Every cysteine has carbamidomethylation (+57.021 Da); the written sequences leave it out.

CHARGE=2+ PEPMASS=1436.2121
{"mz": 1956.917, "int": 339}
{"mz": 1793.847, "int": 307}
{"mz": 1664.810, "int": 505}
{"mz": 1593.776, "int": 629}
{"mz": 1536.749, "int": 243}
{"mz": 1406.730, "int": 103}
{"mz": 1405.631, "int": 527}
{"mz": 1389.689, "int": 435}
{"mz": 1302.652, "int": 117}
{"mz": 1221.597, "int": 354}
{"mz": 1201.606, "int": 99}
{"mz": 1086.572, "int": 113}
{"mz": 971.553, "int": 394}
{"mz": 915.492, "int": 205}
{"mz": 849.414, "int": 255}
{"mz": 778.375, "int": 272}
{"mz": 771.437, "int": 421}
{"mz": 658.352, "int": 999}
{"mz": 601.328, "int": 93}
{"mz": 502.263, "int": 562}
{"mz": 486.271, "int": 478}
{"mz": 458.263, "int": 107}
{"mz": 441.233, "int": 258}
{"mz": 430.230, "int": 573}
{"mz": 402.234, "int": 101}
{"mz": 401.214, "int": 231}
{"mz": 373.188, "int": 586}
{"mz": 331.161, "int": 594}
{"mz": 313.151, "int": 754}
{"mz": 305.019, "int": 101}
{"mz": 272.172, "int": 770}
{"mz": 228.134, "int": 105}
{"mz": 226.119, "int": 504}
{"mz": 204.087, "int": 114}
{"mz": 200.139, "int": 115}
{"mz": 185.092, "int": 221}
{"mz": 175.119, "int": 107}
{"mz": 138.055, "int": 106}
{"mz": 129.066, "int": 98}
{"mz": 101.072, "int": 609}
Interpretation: TTQVPQFLYEAGFSSEDSIIGVTEPR 99%
Elemental formula: C128H195N31O44
Calculated monoisotopic mass: 2870.3974 Da
Precursor error: +4.3 ppm
Source protein: Probable ATP-dependent RNA helicase DHX37 (DHX37, Q8IY37)
Taxon: Homo sapiens
Precursor neutral mass: 2870.410 Da
Order not shown by the fragments: T1-Q3, P5-L8, S15-E16, S18-I19
Marked peaks:
{"mz": 1956.917, "int": 339} y18
{"mz": 1793.847, "int": 307} y17
{"mz": 1664.810, "int": 505} y16
{"mz": 1593.776, "int": 629} y15
{"mz": 1536.749, "int": 243} y14
{"mz": 1406.730, "int": 103} ?
{"mz": 1405.631, "int": 527} ?
{"mz": 1389.689, "int": 435} y13
{"mz": 1302.652, "int": 117} y12
{"mz": 1221.597, "int": 354} y22(2+)
{"mz": 1201.606, "int": 99} ?
{"mz": 1086.572, "int": 113} y10
{"mz": 971.553, "int": 394} y9
{"mz": 915.492, "int": 205} b8
{"mz": 849.414, "int": 255} ?
{"mz": 778.375, "int": 272} PQFLYE internal
{"mz": 771.437, "int": 421} y7
{"mz": 658.352, "int": 999} y6
{"mz": 601.328, "int": 93} y5
{"mz": 502.263, "int": 562} y4
{"mz": 486.271, "int": 478} PQFL internal
{"mz": 458.263, "int": 107} ?
{"mz": 441.233, "int": 258} ?
{"mz": 430.230, "int": 573} b4
{"mz": 402.234, "int": 101} a4
{"mz": 401.214, "int": 231} y3
{"mz": 373.188, "int": 586} PQF internal
{"mz": 331.161, "int": 594} b3
{"mz": 313.151, "int": 754} b3-H2O
{"mz": 305.019, "int": 101} ?
{"mz": 272.172, "int": 770} y2
{"mz": 228.134, "int": 105} QV internal
{"mz": 226.119, "int": 504} PQ internal
{"mz": 204.087, "int": 114} ?
{"mz": 200.139, "int": 115} QV-CO internal
{"mz": 185.092, "int": 221} b2-H2O
{"mz": 175.119, "int": 107} y1
{"mz": 138.055, "int": 106} ?
{"mz": 129.066, "int": 98} AG internal
{"mz": 101.072, "int": 609} immonium Q

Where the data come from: The sample was prepared from Homo sapiens. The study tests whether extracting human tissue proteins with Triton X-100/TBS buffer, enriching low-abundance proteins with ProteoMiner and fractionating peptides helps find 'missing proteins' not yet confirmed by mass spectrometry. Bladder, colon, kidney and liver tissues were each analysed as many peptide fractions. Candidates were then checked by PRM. The sample: material: kidney tissue; method: LC-MS/MS, Q Exactive HF. The proteins underwent trypsin digestion. Fragmentation: HCD.